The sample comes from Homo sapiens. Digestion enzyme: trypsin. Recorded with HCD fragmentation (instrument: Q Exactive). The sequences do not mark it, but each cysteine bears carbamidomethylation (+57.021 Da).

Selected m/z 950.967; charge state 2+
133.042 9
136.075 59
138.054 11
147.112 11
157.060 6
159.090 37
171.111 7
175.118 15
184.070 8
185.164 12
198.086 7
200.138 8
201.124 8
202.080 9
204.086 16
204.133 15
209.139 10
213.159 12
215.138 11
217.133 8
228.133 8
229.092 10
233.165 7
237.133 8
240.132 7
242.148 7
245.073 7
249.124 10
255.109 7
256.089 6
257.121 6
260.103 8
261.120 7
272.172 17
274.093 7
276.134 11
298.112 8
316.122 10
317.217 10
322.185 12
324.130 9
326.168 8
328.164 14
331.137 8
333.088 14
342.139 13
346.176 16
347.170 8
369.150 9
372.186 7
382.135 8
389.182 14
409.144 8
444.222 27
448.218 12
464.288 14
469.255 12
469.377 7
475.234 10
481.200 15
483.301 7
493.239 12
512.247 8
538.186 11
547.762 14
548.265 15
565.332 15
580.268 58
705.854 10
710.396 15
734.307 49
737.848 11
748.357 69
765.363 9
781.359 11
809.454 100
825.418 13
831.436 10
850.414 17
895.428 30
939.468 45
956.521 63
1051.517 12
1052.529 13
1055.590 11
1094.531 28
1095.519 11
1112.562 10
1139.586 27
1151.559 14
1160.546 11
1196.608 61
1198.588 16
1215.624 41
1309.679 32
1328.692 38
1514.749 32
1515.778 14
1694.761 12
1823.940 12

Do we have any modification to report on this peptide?
No, nothing to report.

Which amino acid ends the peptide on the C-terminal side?
Residue: lysine (K).

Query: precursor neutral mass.
1899.919 Da, from (m/z − 1.00728) × 2.

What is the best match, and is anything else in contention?
1. GGNSAGELCVFPFTFLGK, probability 99%

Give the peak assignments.
y1 = 147.112, y2 = 204.133, y3 = 317.217, y4 = 464.288, y5 = 565.332, y7 = 809.454, y8 = 956.521, y9 = 1055.590, y10 = 1215.624, y11 = 1328.692, y13 = 1514.749, b3 = 229.092, b4 = 316.122, y10-NH3 = 1198.588, b4-H2O = 298.112, b5-H2O = 369.150, PFT-H2O internal = 328.164, PFT internal = 346.176, FPFT internal = 493.239, imm(C(cam)) = 133.042

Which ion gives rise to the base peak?
The peak at m/z 809.454 belongs to y7, i.e. the last 7 residues (PFTFLGK), charge 1+.

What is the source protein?
Matrix metalloproteinase-9 (MMP9, P14780), residues 339 to 356.